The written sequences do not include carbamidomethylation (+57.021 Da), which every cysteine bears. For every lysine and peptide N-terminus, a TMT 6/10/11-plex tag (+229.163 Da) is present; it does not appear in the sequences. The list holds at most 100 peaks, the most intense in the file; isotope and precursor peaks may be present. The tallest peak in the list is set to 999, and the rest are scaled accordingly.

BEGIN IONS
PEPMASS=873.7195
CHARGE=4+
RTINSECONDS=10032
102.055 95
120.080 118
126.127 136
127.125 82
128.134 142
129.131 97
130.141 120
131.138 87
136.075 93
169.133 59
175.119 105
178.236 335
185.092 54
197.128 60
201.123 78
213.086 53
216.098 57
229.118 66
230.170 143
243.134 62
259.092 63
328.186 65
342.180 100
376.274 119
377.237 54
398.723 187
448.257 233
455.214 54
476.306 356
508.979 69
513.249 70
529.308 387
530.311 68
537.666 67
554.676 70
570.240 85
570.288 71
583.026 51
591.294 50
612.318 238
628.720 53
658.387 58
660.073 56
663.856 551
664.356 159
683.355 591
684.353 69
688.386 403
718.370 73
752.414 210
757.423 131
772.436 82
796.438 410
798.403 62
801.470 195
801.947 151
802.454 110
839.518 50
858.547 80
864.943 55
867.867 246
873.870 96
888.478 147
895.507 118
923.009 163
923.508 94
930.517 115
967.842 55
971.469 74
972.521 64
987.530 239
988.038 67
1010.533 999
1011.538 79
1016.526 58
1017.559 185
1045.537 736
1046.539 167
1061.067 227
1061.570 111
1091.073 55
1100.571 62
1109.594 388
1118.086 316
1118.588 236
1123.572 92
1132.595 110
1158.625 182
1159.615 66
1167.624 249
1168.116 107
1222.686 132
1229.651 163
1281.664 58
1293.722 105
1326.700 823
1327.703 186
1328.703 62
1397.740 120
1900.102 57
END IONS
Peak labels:
1045.537 b7
688.386 b4
476.306 b2
1118.086 y17^2
1167.624 y18^2
987.530 y15^2
1118.588 y17^2 13C
1061.067 y16^2
752.414 y11^2
801.470 b5
1158.625 b8
1046.539 b7 13C
1229.651 b17-17^2
923.009 y14^2
801.947 y12^2
888.478 y8
230.170 tag ion
128.134 reporter ion
126.127 reporter ion
130.141 reporter ion
120.080 F immonium
930.517 b6
1061.570 y16^2 13C
802.454 y12^2 13C
1168.116 y18^2 13C
175.119 y1
129.131 reporter ion
102.055 E immonium
923.508 y14^2 13C
131.138 reporter ion
570.240 internal PDLED
127.125 reporter ion
718.370 y6
988.038 y15^2 13C
328.186 internal DIV
455.214 internal PDLE
377.237 b1
Sequence: FVPDLEDIVNFEELVKEEGLAEETLR (secure, 99%)
PTMs: only the fixed ones | Formula: C152[13C]8H253N33[15N]2O51 | Calculated monoisotopic mass: 3490.8489 Da | Cleavages seen: 16 of 25 | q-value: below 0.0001 | From protein: WASH complex subunit 4 (WASHC4, A0ABI7ZMX8) | Residues: 1046-1071 | Taxon: Felis catus | Neutral mass: 3490.849 Da | Residues the ladder does not order: P3-D4, E13-L14, K16-E18, G19-L20, A21-L25

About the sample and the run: Species sampled: Felis catus. Sample details: material: kidney cortex. The protein sample was treated with trypsin for digestion. These spectra were measured on Orbitrap Fusion Lumos.